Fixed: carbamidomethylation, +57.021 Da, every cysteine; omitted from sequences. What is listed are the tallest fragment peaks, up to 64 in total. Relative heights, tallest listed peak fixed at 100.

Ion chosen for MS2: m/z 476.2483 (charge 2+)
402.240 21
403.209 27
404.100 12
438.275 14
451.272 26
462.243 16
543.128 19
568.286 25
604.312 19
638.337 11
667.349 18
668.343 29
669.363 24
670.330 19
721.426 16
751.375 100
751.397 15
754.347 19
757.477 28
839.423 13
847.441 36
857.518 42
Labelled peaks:
402.240,y3
604.312,y5
751.375,y6
847.441,y7-NH3
Putative peptide: SLFSDNIR (confidence 90%)
Mods: none; Monoisotopic mass: 950.4821 Da; Precursor mass error: -0.1 ppm; Explained intensity: 32%; Backbone bonds with an ion: 3 of 7; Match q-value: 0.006; Residues whose order the peaks leave open: S1-L2, S4-D5, N6-R8

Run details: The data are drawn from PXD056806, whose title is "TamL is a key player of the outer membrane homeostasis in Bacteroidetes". This one is from Flavobacterium johnsoniae. Conditions of this sample: medium: CYE medium. Peptides were generated by digestion with trypsin. Data acquired on timsTOF Pro.